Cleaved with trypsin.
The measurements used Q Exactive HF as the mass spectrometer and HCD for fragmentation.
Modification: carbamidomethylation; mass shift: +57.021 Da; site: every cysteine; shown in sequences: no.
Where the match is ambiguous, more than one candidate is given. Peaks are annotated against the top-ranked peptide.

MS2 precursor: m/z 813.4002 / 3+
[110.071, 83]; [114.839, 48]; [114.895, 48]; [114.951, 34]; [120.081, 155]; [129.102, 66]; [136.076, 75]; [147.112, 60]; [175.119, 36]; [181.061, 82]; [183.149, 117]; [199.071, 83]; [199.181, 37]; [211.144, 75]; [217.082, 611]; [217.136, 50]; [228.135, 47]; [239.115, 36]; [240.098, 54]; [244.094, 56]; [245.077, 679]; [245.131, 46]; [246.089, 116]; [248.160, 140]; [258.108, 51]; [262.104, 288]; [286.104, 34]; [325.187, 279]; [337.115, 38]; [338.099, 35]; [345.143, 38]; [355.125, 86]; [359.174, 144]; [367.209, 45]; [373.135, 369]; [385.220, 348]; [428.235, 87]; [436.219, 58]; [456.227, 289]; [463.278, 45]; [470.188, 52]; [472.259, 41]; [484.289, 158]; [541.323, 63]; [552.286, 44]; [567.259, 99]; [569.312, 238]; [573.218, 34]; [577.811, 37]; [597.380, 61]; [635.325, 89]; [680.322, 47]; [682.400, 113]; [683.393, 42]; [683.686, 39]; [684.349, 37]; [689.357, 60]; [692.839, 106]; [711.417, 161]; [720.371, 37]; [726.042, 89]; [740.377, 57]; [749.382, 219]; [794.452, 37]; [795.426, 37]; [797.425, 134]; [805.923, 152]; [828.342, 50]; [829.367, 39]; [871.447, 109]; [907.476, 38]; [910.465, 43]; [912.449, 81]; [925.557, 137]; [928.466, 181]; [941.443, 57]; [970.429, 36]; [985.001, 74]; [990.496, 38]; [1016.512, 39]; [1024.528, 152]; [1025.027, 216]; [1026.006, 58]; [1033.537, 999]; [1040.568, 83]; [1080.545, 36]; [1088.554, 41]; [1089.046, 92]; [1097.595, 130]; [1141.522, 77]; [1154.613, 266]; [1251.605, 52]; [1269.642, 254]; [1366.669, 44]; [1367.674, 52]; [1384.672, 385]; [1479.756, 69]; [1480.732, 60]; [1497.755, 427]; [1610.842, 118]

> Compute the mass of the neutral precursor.
The m/z less the proton mass (1.00728), all multiplied by 3, is 2437.179 Da.

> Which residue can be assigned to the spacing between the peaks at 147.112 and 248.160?
The difference is 101.048, which corresponds to threonine (T), residue mass 101.048.

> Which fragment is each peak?
y_1 +K	147.112
y_2 +T	248.160
y_3 +H	385.220
y_4 +V	484.289
y_6 +NL	711.417
y_8²⁺ +LT	463.278
y_9 +D	1040.568
y_10 +G	1097.595
y_11 +G	1154.613
y_11²⁺	577.811
y_12 +D	1269.642
y_12²⁺	635.325
y_13 +D	1384.672
y_13²⁺	692.839
y_14 +L	1497.755
y_14²⁺	749.382
y_15 +I	1610.842
y_15²⁺	805.923
y_16²⁺ +M	871.447
y_17²⁺ +N	928.466
y_18²⁺ +L	985.001
y_19²⁺ +P	1033.537
y_19³⁺	689.357
b_2 +DE	245.077
b_3 +Q	373.135
b_4 +P	470.188
b_8	941.443
y_1-H2O	129.102
y_3-H2O	367.209
y_7-H2O	794.452
y_13-H2O	1366.669
y_14-H2O	1479.756
y_14-NH3	1480.732
y_14-H2O²⁺	740.377
y_19-H2O²⁺	1024.528
y_19-NH3²⁺	1025.027
y_20-H2O²⁺	1088.554
y_20-NH3²⁺	1089.046
b_3-H2O	355.125
a_2	217.082
a_3	345.143
internal PL-CO	183.149
internal PL	211.144
internal MI-CO	217.136
internal LN	228.135
internal HT	239.115
internal EQ-H2O	240.098
internal MI	245.131
internal NM	246.089
internal EQ	258.108
internal PLN	325.187
internal LNM	359.174
internal PLNM	456.227
internal LNMI	472.259
internal PLNMI	569.312
internal PLNMIL	682.400
imm H	110.071
y_13-H2O M+1	1367.674

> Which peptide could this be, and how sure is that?
1. DEQPLNMILDDGGDLTNLVHTK [0.99]